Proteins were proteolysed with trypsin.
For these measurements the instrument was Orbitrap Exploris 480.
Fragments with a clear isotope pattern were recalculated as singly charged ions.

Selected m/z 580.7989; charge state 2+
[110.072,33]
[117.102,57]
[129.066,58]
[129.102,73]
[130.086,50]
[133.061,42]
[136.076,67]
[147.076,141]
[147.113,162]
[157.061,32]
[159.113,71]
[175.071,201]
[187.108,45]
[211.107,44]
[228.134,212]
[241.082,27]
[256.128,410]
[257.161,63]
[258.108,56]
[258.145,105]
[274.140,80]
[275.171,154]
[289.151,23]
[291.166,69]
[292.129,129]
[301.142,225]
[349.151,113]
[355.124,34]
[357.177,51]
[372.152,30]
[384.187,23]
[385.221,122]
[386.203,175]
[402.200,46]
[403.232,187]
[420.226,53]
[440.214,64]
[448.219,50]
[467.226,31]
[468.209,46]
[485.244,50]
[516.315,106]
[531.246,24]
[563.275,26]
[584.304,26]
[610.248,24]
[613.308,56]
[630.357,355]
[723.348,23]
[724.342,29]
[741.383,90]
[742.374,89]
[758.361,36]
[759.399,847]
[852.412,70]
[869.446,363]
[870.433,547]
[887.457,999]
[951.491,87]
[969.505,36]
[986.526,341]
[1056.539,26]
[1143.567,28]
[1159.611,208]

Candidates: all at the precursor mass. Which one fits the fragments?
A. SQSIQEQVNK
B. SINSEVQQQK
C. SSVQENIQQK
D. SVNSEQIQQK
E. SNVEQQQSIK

The answer is C.

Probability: 99%
Labelled peaks:
887.46  y7
759.40  y6
870.43  y7-NH3
256.13  b3-H2O
869.45  y7-H2O
630.36  y5
986.53  y8
228.13  int. VQ
175.07  b2
403.23  y3
386.20  y3-NH3
147.11  y1
275.17  y2
147.08  a2
385.22  y3-H2O
516.32  y4
258.15  y2-NH3
741.38  y6-H2O
742.37  y6-NH3
274.14  b3
129.10  y1-H2O
159.11  int. SV-CO
257.16  y2-H2O
258.11  int. QE
357.18  int. VQE
130.09  y1-NH3
402.20  b4
187.11  int. SV
758.36  b7
969.51  y8-NH3
157.06  b2-H2O
372.15  int. QEN
1056.54  y9-NH3
531.25  b5
384.19  b4-H2O